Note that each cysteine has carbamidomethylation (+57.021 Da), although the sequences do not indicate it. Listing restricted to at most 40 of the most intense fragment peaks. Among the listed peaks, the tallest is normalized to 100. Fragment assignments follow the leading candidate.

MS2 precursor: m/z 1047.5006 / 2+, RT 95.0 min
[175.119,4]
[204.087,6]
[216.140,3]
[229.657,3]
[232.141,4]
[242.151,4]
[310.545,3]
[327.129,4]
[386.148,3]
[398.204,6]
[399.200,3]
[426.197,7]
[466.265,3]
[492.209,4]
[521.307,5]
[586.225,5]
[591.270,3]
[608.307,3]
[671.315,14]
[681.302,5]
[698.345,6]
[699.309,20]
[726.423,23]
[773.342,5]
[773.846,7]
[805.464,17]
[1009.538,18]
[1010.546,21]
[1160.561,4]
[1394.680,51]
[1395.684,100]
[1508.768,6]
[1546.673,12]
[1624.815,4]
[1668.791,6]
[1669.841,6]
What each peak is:
175.119  y1+
232.141  y2+
327.129  b4+
386.148  int PCQ
398.204  a5+
426.197  b5+
586.225  b6+
671.315  a7+
681.302  b7-H2O+
699.309  b7+
726.423  y7+
1009.538  y10+
1010.546  y10+ 13C
1394.680  y13+
1395.684  y13+ 13C
First choice: GPDGVCIPCQPGEPGQLVGR via the M+1 peak
Assignment confidence: possible
Close rivals: GPDGVCIPCQ(deam)PGEPGQLVGR (unlikely)
Protein match: Long-chain fatty acid transport protein 4 (SLC27A4, Q6P1M0) | Organism: Homo sapiens | Neutral mass: 2092.987 Da (M+1 peak)

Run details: Organism of origin: Homo sapiens. Sample details: material: cultured cells; medium: RPMI 1640 with 10% fetal calf serum. Digest: trypsin. Precursors were fragmented using HCD.